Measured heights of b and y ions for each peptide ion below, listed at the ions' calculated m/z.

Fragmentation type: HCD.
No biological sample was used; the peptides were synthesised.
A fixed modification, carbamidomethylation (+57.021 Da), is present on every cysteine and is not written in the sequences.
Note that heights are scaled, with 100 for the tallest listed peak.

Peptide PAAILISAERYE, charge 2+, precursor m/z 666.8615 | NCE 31
240.13 <100> b3
980.50 <74> y8
867.42 <73> y7
754.34 <71> y6
353.22 <65> b4
466.30 <43> b5
169.10 <38> b2
1164.63 <26> y10
1093.59 <19> y9
1235.66 <10> y11
596.27 <8> y4
467.22 <7> y3
579.39 <7> b6
148.06 <6> y1
511.80 <4> b10²⁺
311.12 <2> y2
1022.60 <1> b10

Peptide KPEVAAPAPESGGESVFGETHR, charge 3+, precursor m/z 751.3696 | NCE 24
746.36 <100> y6
744.84 <74> y14²⁺
764.43 <74> b8
599.29 <44> y5
828.88 <43> y16²⁺
596.34 <32> b6
932.46 <31> y8
704.34 <22> b15²⁺
660.83 <21> b14²⁺
631.79 <18> y12²⁺
845.43 <18> y7
990.53 <18> b10
373.68 <16> y6²⁺
466.73 <15> y8²⁺
1062.50 <15> y21²⁺
899.92 <14> y18²⁺
413.23 <13> y3
753.88 <12> b16²⁺
864.40 <12> y17²⁺
1013.98 <12> y20²⁺
226.15 <11> b2
588.28 <11> y11²⁺
1262.58 <11> y12
559.76 <10> y10²⁺
827.41 <10> b17²⁺
1118.52 <10> y10
1175.54 <10> y11
175.12 <9> y1
423.22 <9> y7²⁺
454.27 <9> b4
525.30 <8> b5
312.18 <7> y2
495.77 <7> b10²⁺
531.25 <7> y9²⁺
949.46 <7> y19²⁺
1061.50 <7> y9
431.25 <6> b9²⁺
542.27 <6> y4
1039.49 <6> b21²⁺
1077.56 <6> b11
1134.58 <6> b12
539.28 <5> b11²⁺
1320.64 <5> b14
1488.67 <5> y14
347.20 <4> b7²⁺
920.44 <4> b19²⁺
1191.60 <4> b13
1391.62 <4> y13
355.20 <3> b3
693.39 <3> b7
1407.68 <3> b15
1506.74 <3> b16
300.15 <2> y5²⁺
382.72 <2> b8²⁺
780.36 <2> y15²⁺
970.97 <2> b20²⁺
567.79 <1> b12²⁺

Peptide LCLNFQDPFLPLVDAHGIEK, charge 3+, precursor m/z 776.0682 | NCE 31
1078.59 <100> y10
274.12 <36> b2
539.80 <33> y10²⁺
868.45 <23> y8
769.38 <20> y7
891.40 <16> b7
654.36 <14> y6
1435.79 <14> y13
1135.52 <12> b9
981.54 <11> y9
583.32 <10> y5
446.26 <9> y4
1191.67 <8> y11
387.21 <7> b3
718.40 <7> y13²⁺
501.25 <6> b4
648.32 <6> b5
596.34 <5> y11²⁺
775.91 <5> y14²⁺
147.11 <3> y1
1248.61 <3> b10
1338.74 <3> y12
1550.82 <3> y14
276.16 <2> y2
434.73 <2> y8²⁺
913.48 <2> y16²⁺
970.50 <1> y17²⁺

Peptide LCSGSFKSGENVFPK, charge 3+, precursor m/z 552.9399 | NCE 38
244.17 <100> y2
147.11 <23> y1
391.23 <21> y3
877.44 <19> y8
274.12 <13> b2
692.35 <7> y13²⁺
790.41 <6> y7
1005.54 <6> y9
361.15 <5> b3
772.36 <5> y14²⁺
503.27 <4> y9²⁺
604.35 <4> y5
780.37 <4> b7
648.83 <3> y12²⁺
576.81 <2> y10²⁺
620.32 <2> y11²⁺
1152.60 <2> y10
733.39 <1> y6

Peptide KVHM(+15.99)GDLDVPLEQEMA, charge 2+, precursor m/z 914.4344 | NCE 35
1011.49 <100> b9
912.42 <50> b8
554.78 <37> b10²⁺
221.10 <28> y2
506.25 <27> b9²⁺
817.38 <27> y7
675.84 <21> b12²⁺
456.72 <17> b8²⁺
611.32 <16> b11²⁺
365.23 <15> b3
569.29 <15> b5
804.39 <15> b14²⁺
684.31 <13> b6
720.32 <13> y6
739.87 <13> b13²⁺
1221.63 <11> b11
512.26 <8> b4
1350.67 <8> b12
478.20 <7> y4
797.40 <7> b7
228.17 <6> b2
350.14 <4> y3
916.44 <3> y8
1108.55 <3> b10

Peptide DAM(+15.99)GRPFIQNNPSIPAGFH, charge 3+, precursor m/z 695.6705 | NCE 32
528.26 <100> y5
156.08 <47> y1
825.43 <39> y8
904.43 <22> b8
413.22 <15> y8²⁺
791.35 <14> b7
641.34 <13> y6
547.23 <12> b5
1032.49 <11> b9
360.17 <10> y3
876.45 <9> y16²⁺
264.63 <8> y5²⁺
516.75 <8> b9²⁺
728.37 <8> y7
303.15 <7> y2
1146.54 <7> b10
431.20 <6> y4
573.77 <5> b10²⁺
630.79 <5> b11²⁺
187.07 <4> b2
334.11 <4> b3
396.18 <4> b7²⁺
1260.58 <4> b11
452.72 <3> b8²⁺
939.47 <3> y9
1053.51 <3> y10
470.24 <2> y9²⁺

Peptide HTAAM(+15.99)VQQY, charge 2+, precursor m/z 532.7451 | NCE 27
755.34 <100> y6
528.22 <92> b5
627.29 <82> b6
182.08 <51> y1
310.14 <45> y2
264.62 <39> b5²⁺
378.18 <37> b7²⁺
314.15 <33> b6²⁺
883.41 <31> b8
442.21 <27> b8²⁺
239.11 <11> b2
381.19 <11> b4
438.20 <4> y3
537.27 <2> y4

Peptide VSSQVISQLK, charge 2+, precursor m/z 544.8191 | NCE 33
588.37 <100> y5
687.44 <89> y6
902.53 <68> y8
475.29 <66> y4
989.56 <65> y9
187.11 <37> b2
147.11 <27> y1
815.50 <23> y7
402.20 <20> b4
260.20 <19> y2
388.26 <10> y3
501.27 <5> b5

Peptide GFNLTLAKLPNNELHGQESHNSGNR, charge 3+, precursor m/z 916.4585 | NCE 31
895.40 <100> y16²⁺
1085.47 <52> y10
1051.51 <45> y19²⁺
951.94 <38> y17²⁺
319.14 <36> b3
1015.99 <31> y18²⁺
1158.58 <29> y21²⁺
611.77 <28> y11²⁺
1222.53 <28> y11
1108.05 <23> y20²⁺
771.35 <20> y7
646.36 <17> b6
205.10 <14> b2
958.57 <14> b9
547.26 <12> y5
1028.45 <12> y9
175.12 <11> y1
684.32 <10> y6
900.39 <10> y8
1789.80 <10> y16
433.22 <8> y4
533.27 <8> b5
1335.61 <8> y12
432.22 <7> b4
668.31 <6> y12²⁺
789.85 <6> y14²⁺
717.39 <5> b7
543.24 <4> y10²⁺
732.83 <4> y13²⁺
846.88 <4> y15²⁺
346.18 <3> y3
1215.12 <3> y22²⁺
1525.84 <3> b14

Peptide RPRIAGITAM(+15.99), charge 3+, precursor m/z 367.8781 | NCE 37
166.05 <100> y1
326.21 <97> b6²⁺
382.75 <39> b7²⁺
433.27 <36> b8²⁺
205.63 <20> b3²⁺
651.40 <20> b6
254.16 <12> b2
237.09 <10> y2
410.26 <7> b3
297.70 <6> b5²⁺
764.49 <6> b7
468.79 <4> b9²⁺
262.18 <3> b4²⁺
594.38 <2> b5

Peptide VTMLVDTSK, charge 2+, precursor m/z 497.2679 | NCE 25
793.41 <100> y7
662.37 <43> y6
201.12 <40> b2
894.46 <35> y8
549.29 <33> y5
397.21 <12> y7²⁺
450.22 <10> y4
447.73 <8> y8²⁺
335.19 <5> y3
332.16 <4> b3
445.25 <4> b4
147.11 <1> y1
234.14 <1> y2

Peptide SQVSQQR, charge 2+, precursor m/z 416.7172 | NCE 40
175.12 <100> y1
216.10 <68> b2
518.27 <64> y4
617.34 <62> y5
303.18 <10> y2
431.24 <6> y3
315.17 <4> b3